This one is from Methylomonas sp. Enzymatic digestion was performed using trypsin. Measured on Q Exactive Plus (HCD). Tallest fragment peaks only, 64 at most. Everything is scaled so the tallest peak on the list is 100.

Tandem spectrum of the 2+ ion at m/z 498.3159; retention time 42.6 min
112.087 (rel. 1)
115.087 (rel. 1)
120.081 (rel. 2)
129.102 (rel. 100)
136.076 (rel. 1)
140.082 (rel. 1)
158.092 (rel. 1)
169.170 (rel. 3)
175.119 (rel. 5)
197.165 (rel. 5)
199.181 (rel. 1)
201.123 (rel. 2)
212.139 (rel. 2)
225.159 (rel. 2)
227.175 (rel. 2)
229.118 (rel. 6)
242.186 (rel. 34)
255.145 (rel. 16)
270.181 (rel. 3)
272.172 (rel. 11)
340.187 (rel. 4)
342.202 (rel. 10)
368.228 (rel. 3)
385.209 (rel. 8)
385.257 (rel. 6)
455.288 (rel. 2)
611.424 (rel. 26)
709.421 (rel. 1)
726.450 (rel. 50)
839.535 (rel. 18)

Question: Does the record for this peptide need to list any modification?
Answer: Modified: yes (carbamidomethylation on the N-terminus).

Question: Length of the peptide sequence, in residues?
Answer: The peptide is 8 residues long.

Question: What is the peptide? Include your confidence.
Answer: [Carbamidomethyl]-VLDILLPR - 0.85; or something unlisted - 0.15

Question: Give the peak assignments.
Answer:
immonium R-NH3 112.09
a1 129.10
y1-NH3 158.09
y1 175.12
internal-IL-CO 199.18
internal-LD-CO 201.12
internal-IL 227.18
internal-LD 229.12
a2 242.19
y2-NH3 255.15
b2 270.18
y2 272.17
internal-LDI 342.20
y3-NH3 368.23
b3 385.21
y3 385.26
internal-LDIL 455.29
y5 611.42
y6-NH3 709.42
y6 726.45
y7 839.54